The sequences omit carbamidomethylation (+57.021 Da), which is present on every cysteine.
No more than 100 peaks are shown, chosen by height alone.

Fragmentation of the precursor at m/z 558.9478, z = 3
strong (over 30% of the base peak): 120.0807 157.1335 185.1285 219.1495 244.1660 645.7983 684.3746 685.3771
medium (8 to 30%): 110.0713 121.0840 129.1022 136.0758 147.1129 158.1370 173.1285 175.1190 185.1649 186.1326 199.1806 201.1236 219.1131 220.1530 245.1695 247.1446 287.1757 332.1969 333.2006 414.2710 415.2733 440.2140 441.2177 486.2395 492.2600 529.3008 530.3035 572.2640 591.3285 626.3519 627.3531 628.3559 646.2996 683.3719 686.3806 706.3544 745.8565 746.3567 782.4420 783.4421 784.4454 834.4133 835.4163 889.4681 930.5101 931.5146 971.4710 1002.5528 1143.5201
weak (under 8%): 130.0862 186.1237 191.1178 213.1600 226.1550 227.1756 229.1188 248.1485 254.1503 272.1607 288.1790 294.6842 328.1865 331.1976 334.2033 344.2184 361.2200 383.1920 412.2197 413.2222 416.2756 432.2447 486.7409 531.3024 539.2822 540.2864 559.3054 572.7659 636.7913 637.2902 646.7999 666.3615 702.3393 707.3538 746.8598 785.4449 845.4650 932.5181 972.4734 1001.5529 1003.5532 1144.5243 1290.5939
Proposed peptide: ALSIFGDHQDVMSVR (confident)
PTMs: none; Molecular formula: C72H115N21O23S; Calculated monoisotopic mass: 1673.8195 Da; Error: +1.2 ppm; Matched intensity: 49%; Bond coverage: 11 of 14; From protein: Pyruvate:ferredoxin oxidoreductase (nifJ, A0A857DFJ8); Location: 119-133; Taxon: Dehalobacter restrictus; Termini: one end was not made by the enzyme
Fragment matches: 110.0713 imm H, 120.0807 imm F, 121.0840 imm F isotope, 157.1335 a_2, 158.1370 a_2 isotope, 173.1285 internal-LS-CO, 175.1190 y_1, 185.1285 b_2, 186.1326 b_2 isotope, 201.1236 internal-LS, 244.1660 a_3, 245.1695 a_3 isotope, 254.1503 b_3-H2O, 272.1607 b_3, 361.2200 y_3, 486.2395 y_8++, 486.7409 y_8++ isotope, 492.2600 y_4, 572.2640 y_10++, 572.7659 y_10++ isotope, 591.3285 y_5, 636.7913 y_11-H2O++, 637.2902 y_11-H2O++ isotope, 645.7983 y_11++, 646.2996 y_11++ isotope, 646.7999 y_11++ 2nd isotope, 702.3393 y_12++, 706.3544 y_6, 707.3538 y_6 isotope, 745.8565 y_13++, 746.3567 y_13++ isotope, 746.8598 y_13++ 2nd isotope, 834.4133 y_7, 835.4163 y_7 isotope, 971.4710 y_8, 972.4734 y_8 isotope, 1143.5201 y_10, 1144.5243 y_10 isotope, 1290.5939 y_11

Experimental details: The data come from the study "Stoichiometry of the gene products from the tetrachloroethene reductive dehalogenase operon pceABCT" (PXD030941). The sample analysed here came from Dehalobacter restrictus. The peptides come from proteins digested with trypsin. MS instrument: Orbitrap Exploris 480 | fragmentation: HCD.